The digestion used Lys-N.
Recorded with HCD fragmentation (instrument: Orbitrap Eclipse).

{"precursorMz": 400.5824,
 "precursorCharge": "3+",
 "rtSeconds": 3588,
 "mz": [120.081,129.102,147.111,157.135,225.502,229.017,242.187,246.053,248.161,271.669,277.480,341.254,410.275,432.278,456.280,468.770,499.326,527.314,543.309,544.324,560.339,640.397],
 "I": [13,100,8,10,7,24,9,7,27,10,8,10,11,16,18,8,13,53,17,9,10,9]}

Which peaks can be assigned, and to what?
y2 +KT 248.161, y4 +AI 432.278, y5 +Q 560.339, b3 +KVL 341.254, b4 +D 456.280, b5 +A 527.314, b6 +L 640.397, y5-NH3 543.309, y5-H2O++ 271.669, a5 499.326, int IK 242.187

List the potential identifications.
KVLDALQAIKT
Reliability: 0.99

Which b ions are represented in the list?
b3, b4, b5 and b6.

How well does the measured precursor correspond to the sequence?
Using the theoretical m/z of 400.5835, one obtains an error of -2.6 ppm.

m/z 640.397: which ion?
m/z 640.397 is due to b6, that is, the first 6 residues (KVLDAL), charge 1+.

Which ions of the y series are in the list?
y2, y4 and y5.